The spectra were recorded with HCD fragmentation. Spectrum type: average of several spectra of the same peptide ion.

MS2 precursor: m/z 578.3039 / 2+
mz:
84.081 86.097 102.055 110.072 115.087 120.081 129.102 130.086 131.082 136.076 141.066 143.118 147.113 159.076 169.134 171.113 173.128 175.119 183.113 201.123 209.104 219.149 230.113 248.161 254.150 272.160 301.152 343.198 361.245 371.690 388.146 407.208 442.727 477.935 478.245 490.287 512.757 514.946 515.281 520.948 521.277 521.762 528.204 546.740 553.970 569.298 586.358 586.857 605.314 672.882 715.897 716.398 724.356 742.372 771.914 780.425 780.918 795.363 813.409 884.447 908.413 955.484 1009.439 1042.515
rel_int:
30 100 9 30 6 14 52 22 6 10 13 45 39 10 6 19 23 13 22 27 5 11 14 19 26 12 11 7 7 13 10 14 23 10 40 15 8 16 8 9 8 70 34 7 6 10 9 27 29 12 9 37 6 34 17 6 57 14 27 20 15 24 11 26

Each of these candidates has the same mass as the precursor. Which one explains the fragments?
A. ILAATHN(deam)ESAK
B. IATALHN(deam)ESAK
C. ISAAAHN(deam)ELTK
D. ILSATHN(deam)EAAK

ISAAAHN(deam)ELTK, option C. b and y ions matched to peaks: 3 for A, 3 for B, 19 for C and 3 for D.

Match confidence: very high
Assignments:
- 147.113: y1
- 248.161: y2
- 361.245: y3
- 490.287: y4
- 605.314: y5
- 742.372: y6
- 371.690: y6^2+
- 813.409: y7
- 407.208: y7^2+
- 884.447: y8
- 442.727: y8^2+
- 955.484: y9
- 478.245: y9^2+
- 1042.515: y10
- 521.762: y10^2+
- 201.123: b2
- 272.160: b3
- 343.198: b4
- 795.363: b8
- 129.102: y1-H2O
- 130.086: y1-NH3
- 724.356: y6-H2O
- 512.757: y10-H2O^2+
- 183.113: b2-H2O
- 254.150: b3-H2O
- 173.128: a2
- 569.298: prec-H2O^2+
- 131.082: SA-CO internal
- 141.066: SA-H2O internal
- 159.076: SA internal
- 209.104: AH internal
- 230.113: SAA internal
- 301.152: SAAA internal
- 84.081: imm K-NH3
- 86.097: imm L/I
- 102.055: imm E
- 110.072: imm H